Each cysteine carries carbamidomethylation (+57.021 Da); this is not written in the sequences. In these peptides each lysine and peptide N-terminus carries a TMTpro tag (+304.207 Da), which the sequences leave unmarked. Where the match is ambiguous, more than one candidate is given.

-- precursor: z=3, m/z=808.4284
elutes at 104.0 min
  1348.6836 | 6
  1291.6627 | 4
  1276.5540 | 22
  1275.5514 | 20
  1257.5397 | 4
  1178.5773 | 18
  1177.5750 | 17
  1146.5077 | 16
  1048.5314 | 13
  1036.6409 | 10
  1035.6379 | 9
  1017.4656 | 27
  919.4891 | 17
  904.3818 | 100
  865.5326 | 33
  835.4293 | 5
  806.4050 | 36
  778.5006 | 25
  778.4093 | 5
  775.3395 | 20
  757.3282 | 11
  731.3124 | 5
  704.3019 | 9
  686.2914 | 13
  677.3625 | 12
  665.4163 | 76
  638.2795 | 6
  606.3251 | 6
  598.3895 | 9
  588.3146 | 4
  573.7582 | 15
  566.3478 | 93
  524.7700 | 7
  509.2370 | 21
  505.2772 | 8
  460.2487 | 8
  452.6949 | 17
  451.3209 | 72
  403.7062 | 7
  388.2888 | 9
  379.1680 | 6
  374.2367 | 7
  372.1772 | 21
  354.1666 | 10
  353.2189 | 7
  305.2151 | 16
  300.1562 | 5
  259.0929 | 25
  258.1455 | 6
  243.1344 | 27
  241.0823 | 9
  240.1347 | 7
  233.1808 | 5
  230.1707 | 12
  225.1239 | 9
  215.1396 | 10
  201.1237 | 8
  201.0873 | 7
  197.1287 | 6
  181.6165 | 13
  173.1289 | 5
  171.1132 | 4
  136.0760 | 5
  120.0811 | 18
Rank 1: S(+79.97)MTAELEELGLSLVDK (0.99)
PTMs: phosphorylation on S1
Mass error: +2.9 ppm
Intensity explained: 81%
Bonds covered: 12 of 15
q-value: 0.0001
From protein: SH3 and multiple ankyrin repeat domains protein 2 (Shank2, Q80Z38)
Organism: Mus musculus
Neutral mass: 2422.263 Da
Residues the ladder does not order: S1-T3, G10-L11
Explained peaks: 451.3209 = y1, 566.3478 = y2, 665.4163 = y3, 778.5006 = y4, 865.5326 = y5, 1035.6379 = y7, 704.3019 = b3, 775.3395 = b4, 904.3818 = b5, 1017.4656 = b6, 1146.5077 = b7, 1275.5514 = b8, 505.2772 = b2-H3PO4, 606.3251 = b3-H3PO4, 686.2914 = b3-H2O, 677.3625 = b4-H3PO4, 757.3282 = b4-H2O, 806.4050 = b5-H3PO4, 919.4891 = b6-H3PO4, 1048.5314 = b7-H3PO4, 1177.5750 = b8-H3PO4, 1257.5397 = b8-H2O, 171.1132 = int LG, 173.1289 = int LS-CO, 201.0873 = int AE, 201.1237 = int LS, 215.1396 = int EL-CO, 225.1239 = int EL-H2O, 240.1347 = int GLS-H2O, 241.0823 = int EE-H2O, 243.1344 = int EL, 258.1455 = int GLS, 259.0929 = int EE, 300.1562 = int ELG, 354.1666 = int ELE-H2O, 372.1772 = int ELE, 305.2151 = whole tag, 1036.6409 = y7 isotope, 1178.5773 = b8-H3PO4 isotope, 1276.5540 = b8 isotope

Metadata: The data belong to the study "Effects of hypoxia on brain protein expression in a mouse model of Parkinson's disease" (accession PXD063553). Sample species: Mus musculus. The study tests whether chronic continuous hypoxia (11% oxygen) prevents neurodegeneration in a mouse Parkinson's disease model made by intrastriatal injection of alpha-synuclein preformed fibrils, with alpha-synuclein monomer as the control. Substantia nigra proteomes and phosphoproteomes from four groups (monomer or fibril injection, each under normoxia or hypoxia) were quantified by TMTpro multiplexing. Experimental condition: strain: C57BL/6J; material: substantia nigra; extract: phosphopeptide enrichment (Fe-NTA); method: TMTpro multiplex, Orbitrap LC-MS/MS; mixed conditions: alpha-synuclein monomer or preformed fibril injection, normoxia (21% oxygen) or hypoxia (11% oxygen). Digestion enzyme: trypsin. The spectra were recorded with HCD fragmentation.